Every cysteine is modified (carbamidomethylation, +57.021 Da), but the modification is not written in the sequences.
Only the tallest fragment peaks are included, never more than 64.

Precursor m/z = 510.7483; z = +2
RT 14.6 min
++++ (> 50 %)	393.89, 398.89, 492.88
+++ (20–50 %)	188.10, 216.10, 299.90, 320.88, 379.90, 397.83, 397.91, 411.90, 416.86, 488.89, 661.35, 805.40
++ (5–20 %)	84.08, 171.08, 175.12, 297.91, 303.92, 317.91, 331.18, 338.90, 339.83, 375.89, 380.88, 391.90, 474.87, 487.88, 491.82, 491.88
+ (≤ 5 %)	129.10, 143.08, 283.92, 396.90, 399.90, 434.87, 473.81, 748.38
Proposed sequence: NTGSPTCKR 99%
Chemical formula: C39H69N15O15S; Theoretical neutral mass: 1019.4818 Da; Precursor mass error: +0.2 ppm; Backbone bonds with an ion: 4 of 8; Protein: Elongation factor 2 (LOS1, Q9ASR1); Location: 261-269; Protein's organism: Arabidopsis thaliana; Order not fixed by the main ion series: N1-T2, P5-K8
Fragment assignments:
imm K-NH3: 84.08
y1: 175.12
a2: 188.10
b2: 216.10
y5++: 331.18
y5: 661.35
y6: 748.38
y7: 805.40

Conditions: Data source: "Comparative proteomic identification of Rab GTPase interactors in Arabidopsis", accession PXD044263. The sample was taken from Arabidopsis thaliana. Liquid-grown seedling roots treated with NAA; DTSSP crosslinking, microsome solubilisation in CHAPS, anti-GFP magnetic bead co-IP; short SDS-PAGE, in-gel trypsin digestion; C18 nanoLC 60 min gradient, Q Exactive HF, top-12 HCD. The sample: strain: Col-0; material: roots; treatment: naphthyl acetic acid; dose: 5 µM; time: 3 days after treatment (17 days growth); medium: 0.3x Murashige and Skoog, 1% sucrose, liquid; extract: anti-GFP co-immunoprecipitation of crosslinked microsomes. Protein cleavage by trypsin.